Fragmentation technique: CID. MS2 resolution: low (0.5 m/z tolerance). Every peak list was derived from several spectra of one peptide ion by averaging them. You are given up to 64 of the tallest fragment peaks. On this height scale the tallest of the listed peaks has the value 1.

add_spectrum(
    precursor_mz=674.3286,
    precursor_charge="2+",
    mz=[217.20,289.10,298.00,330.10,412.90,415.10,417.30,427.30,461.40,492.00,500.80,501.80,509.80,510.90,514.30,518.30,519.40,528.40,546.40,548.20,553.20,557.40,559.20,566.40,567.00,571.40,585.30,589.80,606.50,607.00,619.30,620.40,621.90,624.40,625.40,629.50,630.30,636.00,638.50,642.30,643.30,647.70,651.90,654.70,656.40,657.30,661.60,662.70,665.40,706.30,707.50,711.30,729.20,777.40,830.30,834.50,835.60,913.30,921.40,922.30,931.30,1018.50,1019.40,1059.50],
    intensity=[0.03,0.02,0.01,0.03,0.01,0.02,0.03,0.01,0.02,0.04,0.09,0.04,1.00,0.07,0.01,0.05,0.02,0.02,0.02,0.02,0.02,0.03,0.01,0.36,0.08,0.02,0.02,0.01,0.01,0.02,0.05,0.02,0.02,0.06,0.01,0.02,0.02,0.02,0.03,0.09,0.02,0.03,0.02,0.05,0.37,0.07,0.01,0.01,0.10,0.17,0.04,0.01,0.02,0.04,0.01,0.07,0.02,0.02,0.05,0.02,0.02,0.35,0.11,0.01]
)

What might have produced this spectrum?
1. SELPSGASTTQNR, confident

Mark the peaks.
  217.20 b2
  289.10 y2
  330.10 b3
  417.30 y3
  500.80 y10-H2O^2
  509.80 y10^2
  518.30 y4
  519.40 y4 13C
  566.40 y11^2
  619.30 y5
  620.40 y5 13C
  624.40 b7-H2O
  625.40 b7-H2O 13C
  642.30 b7
  643.30 b7 13C
  665.40 prec-H2O^2
  706.30 y6
  777.40 y7
  834.50 y8
  835.60 y8 13C
  921.40 y9
  922.30 y9 13C
  931.30 b10
  1018.50 y10
  1019.40 y10 13C

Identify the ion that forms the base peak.
mz=509.80; ion=y10^2; description=the last 10 residues (PSGASTTQNR), charge 2+

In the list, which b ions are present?
b2, b3, b7 and b10.